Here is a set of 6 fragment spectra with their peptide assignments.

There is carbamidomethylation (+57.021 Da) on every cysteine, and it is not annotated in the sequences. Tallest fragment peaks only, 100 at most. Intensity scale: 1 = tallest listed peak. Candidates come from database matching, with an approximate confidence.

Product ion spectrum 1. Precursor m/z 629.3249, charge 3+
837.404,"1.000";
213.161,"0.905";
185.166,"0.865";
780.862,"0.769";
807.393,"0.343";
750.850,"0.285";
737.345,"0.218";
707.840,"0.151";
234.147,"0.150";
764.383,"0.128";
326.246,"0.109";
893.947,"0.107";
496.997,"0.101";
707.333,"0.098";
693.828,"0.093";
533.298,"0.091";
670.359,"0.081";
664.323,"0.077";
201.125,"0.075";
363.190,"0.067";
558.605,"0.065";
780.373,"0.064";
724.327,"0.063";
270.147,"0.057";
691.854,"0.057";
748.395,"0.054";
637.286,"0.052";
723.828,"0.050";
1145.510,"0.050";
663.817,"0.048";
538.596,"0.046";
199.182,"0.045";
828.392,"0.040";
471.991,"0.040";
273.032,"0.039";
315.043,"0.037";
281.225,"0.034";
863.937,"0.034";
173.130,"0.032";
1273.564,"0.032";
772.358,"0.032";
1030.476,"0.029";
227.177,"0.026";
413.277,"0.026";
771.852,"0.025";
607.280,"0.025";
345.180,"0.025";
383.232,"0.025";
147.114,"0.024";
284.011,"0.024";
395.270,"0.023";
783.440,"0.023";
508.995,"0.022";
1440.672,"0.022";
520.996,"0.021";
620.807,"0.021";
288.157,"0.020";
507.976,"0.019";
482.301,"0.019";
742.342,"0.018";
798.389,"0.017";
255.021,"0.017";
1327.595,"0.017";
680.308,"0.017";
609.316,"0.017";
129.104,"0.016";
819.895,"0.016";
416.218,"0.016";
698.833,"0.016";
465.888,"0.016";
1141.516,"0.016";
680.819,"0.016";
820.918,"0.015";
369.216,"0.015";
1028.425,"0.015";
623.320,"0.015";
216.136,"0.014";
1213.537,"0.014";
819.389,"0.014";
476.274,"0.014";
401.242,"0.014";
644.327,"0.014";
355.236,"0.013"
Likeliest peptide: VLISSLQDCLHGIESKS
Posterior probability: 0.90
Not ruled out: n/a
What each peak is: [(185.17, "a2"), (213.16, "b2"), (216.14, "y2-H2O"), (234.15, "y2"), (326.25, "b3"), (395.27, "b4-H2O"), (413.28, "b4"), (482.30, "b5-H2O"), (558.61, "y15+++"), (623.32, "precursor-H2O+++"), (637.29, "y11++"), (693.83, "y12++"), (737.35, "y13++"), (771.85, "y14-H2O++"), (772.36, "y14-NH3++"), (780.86, "y14++"), (828.39, "y15-H2O++"), (837.40, "y15++"), (893.95, "y16++"), (1030.48, "y9"), (1145.51, "y10"), (1273.56, "y11")]

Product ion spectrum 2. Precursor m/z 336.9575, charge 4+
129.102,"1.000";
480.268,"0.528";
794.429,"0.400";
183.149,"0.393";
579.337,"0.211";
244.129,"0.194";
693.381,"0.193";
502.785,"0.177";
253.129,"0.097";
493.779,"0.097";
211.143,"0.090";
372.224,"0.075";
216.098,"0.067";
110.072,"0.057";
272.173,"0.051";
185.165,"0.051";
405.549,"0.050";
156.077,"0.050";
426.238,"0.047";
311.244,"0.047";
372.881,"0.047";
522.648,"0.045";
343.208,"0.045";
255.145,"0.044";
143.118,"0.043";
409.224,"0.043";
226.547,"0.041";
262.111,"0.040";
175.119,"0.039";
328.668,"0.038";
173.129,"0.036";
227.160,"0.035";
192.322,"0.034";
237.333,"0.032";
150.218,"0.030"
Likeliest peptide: LVKPLTNVARPH
Posterior probability: 0.99
Not ruled out: n/a
What each peak is: [(110.07, "imm H"), (156.08, "y1"), (185.17, "a2"), (211.14, "b4-NH3++"), (216.10, "internal TN"), (253.13, "y2"), (409.22, "y3"), (426.24, "internal PLTN"), (480.27, "y4"), (493.78, "y9-H2O++"), (502.79, "y9++"), (579.34, "y5"), (693.38, "y6"), (794.43, "y7")]

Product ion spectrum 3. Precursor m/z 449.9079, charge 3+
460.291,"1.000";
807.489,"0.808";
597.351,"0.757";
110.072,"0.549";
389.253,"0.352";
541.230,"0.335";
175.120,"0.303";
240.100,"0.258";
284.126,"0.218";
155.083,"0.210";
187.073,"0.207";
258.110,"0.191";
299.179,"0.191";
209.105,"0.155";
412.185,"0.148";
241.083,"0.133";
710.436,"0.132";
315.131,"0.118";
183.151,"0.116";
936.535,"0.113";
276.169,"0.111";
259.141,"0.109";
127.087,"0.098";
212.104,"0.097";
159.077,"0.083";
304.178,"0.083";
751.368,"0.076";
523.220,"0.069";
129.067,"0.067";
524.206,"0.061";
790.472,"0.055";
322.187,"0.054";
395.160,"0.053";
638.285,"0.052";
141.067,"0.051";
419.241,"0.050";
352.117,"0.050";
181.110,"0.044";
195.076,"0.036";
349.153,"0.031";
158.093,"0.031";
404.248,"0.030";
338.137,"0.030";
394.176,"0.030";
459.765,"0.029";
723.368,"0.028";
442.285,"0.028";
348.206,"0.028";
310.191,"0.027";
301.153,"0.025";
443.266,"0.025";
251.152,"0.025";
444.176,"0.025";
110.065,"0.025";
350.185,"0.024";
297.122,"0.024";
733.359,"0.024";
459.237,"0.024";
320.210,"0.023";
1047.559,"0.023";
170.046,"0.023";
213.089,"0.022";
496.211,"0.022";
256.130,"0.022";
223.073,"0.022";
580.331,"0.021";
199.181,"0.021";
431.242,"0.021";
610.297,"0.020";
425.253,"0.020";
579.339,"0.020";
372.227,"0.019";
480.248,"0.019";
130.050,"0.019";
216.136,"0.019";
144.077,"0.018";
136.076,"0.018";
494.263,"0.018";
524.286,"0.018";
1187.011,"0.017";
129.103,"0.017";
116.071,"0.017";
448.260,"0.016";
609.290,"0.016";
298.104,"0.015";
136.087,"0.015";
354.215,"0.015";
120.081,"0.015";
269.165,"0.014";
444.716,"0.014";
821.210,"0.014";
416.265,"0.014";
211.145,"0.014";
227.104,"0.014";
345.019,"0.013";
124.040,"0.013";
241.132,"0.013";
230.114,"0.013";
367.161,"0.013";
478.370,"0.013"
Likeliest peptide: PGEQQ[Deamidated]PLHALTR
Posterior probability: 0.99
Not ruled out: n/a
What each peak is: [(110.07, "imm H"), (127.09, "a2"), (155.08, "b2"), (158.09, "y1-NH3"), (159.08, "internal GE-CO"), (175.12, "y1"), (181.11, "internal HA-CO"), (183.15, "internal PL-CO"), (187.07, "internal GE"), (209.11, "internal HA"), (211.15, "internal PL"), (227.10, "internal Q[Deamidated]P"), (230.11, "internal EQ-CO"), (240.10, "internal EQ-H2O"), (251.15, "internal LH"), (256.13, "a3"), (258.11, "internal EQ"), (259.14, "y2-NH3"), (276.17, "y2"), (284.13, "b3"), (297.12, "internal GEQ-H2O"), (299.18, "y5++"), (315.13, "internal GEQ"), (322.19, "internal LHA"), (348.21, "internal PLH"), (372.23, "y3-NH3"), (389.25, "y3"), (394.18, "b4-H2O"), (395.16, "b4-NH3"), (404.25, "y7++"), (412.19, "b4"), (419.24, "internal PLHA"), (443.27, "y4-NH3"), (444.18, "internal GEQQ[Deamidated]"), (444.72, "b8++"), (459.77, "y8-H2O++"), (460.29, "y4"), (523.22, "b5-H2O"), (524.21, "b5-NH3"), (524.29, "y9-NH3++"), (541.23, "b5"), (579.34, "y5-H2O"), (597.35, "y5"), (638.29, "b6"), (710.44, "y6"), (723.37, "a7"), (733.36, "b7-H2O"), (751.37, "b7"), (807.49, "y7"), (936.54, "y8"), (1047.56, "y9-NH3")]

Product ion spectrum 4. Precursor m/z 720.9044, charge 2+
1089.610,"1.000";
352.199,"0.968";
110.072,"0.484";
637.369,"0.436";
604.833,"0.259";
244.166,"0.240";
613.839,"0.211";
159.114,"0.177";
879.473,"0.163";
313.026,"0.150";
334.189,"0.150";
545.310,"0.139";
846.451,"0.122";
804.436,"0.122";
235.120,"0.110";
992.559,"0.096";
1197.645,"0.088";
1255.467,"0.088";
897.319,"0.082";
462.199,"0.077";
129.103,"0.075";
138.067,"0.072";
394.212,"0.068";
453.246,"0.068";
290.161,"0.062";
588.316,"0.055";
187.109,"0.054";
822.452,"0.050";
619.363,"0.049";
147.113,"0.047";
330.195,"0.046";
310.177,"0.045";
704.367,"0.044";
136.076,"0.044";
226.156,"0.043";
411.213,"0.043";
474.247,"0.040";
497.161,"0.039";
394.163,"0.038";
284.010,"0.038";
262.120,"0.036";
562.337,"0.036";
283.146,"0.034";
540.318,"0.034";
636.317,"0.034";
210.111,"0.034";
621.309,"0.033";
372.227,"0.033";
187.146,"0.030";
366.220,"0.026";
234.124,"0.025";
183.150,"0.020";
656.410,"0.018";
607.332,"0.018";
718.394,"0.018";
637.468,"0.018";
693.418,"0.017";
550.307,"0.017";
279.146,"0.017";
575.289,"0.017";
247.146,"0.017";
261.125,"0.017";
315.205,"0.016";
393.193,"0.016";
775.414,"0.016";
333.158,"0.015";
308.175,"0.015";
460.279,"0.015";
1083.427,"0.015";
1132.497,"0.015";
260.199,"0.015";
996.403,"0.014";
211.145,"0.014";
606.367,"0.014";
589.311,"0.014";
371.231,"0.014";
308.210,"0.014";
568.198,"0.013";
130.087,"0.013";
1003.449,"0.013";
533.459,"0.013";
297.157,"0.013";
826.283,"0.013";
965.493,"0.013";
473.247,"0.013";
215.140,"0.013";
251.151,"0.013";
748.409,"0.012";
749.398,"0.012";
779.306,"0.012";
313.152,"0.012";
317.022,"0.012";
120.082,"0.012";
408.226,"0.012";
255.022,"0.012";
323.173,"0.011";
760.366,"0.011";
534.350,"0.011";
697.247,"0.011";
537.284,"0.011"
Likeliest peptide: TLHPLGGQPPAGAPK
Posterior probability: 0.99
Not ruled out: n/a
What each peak is: [(110.07, "imm H"), (129.10, "y1-H2O"), (130.09, "y1-NH3"), (147.11, "y1"), (183.15, "internal PL-CO"), (187.15, "a2"), (211.15, "internal PL"), (215.14, "b2"), (226.16, "y2-H2O"), (235.12, "internal HP"), (244.17, "y2"), (251.15, "internal LH"), (297.16, "internal PAGA"), (315.21, "y3"), (323.17, "internal QPP"), (334.19, "b3-H2O"), (352.20, "b3"), (372.23, "y4"), (394.21, "b8-NH3++"), (453.25, "internal PLGGQ"), (540.32, "y6"), (545.31, "y12++"), (562.34, "b5"), (613.84, "y13++"), (619.36, "b6"), (637.37, "y7"), (748.41, "y8-NH3"), (804.44, "b8"), (822.45, "y9"), (879.47, "y10"), (992.56, "y11"), (1089.61, "y12"), (1197.65, "b13")]

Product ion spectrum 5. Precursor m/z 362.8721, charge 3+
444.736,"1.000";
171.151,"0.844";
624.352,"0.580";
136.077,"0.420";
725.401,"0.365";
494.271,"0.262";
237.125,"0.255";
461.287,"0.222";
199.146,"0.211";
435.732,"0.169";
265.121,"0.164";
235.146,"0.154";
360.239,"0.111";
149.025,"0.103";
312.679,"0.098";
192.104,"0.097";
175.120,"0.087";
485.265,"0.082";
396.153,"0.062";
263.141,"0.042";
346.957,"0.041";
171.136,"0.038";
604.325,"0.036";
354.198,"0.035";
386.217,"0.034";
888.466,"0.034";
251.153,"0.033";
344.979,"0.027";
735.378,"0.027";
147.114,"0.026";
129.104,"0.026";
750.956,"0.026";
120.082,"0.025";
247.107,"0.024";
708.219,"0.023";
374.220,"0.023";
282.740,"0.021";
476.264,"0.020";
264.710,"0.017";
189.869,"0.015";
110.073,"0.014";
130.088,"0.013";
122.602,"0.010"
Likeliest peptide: VVYTYTGKR
Posterior probability: 0.99
Not ruled out: n/a
What each peak is: [(136.08, "imm Y"), (171.15, "a2"), (175.12, "y1"), (199.15, "b2"), (235.15, "internal VY-CO"), (237.13, "internal YT-CO"), (263.14, "internal VY"), (265.12, "internal YT"), (312.68, "y5++"), (354.20, "y6-H2O++"), (360.24, "y3"), (435.73, "y7-H2O++"), (444.74, "y7++"), (461.29, "y4"), (485.27, "y8-H2O++"), (494.27, "y8++"), (624.35, "y5"), (725.40, "y6"), (888.47, "y7")]

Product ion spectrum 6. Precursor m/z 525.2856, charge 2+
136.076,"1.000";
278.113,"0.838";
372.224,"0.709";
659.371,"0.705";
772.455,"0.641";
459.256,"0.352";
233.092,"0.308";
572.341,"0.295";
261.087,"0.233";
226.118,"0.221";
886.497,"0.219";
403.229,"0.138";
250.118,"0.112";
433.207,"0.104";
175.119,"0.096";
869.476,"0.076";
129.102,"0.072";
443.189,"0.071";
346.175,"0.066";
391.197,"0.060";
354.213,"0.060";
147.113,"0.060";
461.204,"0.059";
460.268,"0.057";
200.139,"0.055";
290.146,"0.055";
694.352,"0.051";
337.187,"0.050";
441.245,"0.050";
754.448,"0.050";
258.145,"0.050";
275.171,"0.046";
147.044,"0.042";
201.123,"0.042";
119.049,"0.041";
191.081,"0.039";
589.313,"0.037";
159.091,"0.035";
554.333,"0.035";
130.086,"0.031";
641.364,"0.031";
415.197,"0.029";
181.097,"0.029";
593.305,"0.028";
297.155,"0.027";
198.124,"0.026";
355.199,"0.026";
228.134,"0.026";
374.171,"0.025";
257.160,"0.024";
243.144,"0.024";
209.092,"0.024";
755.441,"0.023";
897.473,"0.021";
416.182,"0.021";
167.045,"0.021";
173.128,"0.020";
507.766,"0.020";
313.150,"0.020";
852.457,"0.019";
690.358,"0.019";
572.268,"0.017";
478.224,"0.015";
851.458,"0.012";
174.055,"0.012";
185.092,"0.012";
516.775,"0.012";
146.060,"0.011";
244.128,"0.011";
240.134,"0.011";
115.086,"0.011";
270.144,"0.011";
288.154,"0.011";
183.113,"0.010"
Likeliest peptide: YNLSLSPQK
Posterior probability: 0.99
Not ruled out: n/a
What each peak is: [(129.10, "y1-H2O"), (130.09, "y1-NH3"), (136.08, "imm Y"), (147.11, "y1"), (173.13, "internal LS-CO"), (183.11, "internal LS-H2O"), (185.09, "internal SP"), (198.12, "internal PQ-CO"), (200.14, "internal NL-CO"), (201.12, "internal LS"), (226.12, "internal PQ"), (228.13, "internal NL"), (250.12, "a2"), (257.16, "y2-H2O"), (258.15, "y2-NH3"), (261.09, "b2-NH3"), (270.14, "internal SLS-H2O"), (275.17, "y2"), (278.11, "b2"), (288.15, "internal SLS"), (313.15, "internal SPQ"), (354.21, "y3-H2O"), (355.20, "y3-NH3"), (372.22, "y3"), (374.17, "b3-NH3"), (391.20, "b3"), (441.25, "y4-H2O"), (459.26, "y4"), (461.20, "b4-NH3"), (516.78, "precursor-NH3++"), (554.33, "y5-H2O"), (572.34, "y5"), (641.36, "y6-H2O"), (659.37, "y6"), (754.45, "y7-H2O"), (772.46, "y7"), (869.48, "y8-NH3"), (886.50, "y8")]

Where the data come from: Sample from Homo sapiens. Fragmented by HCD.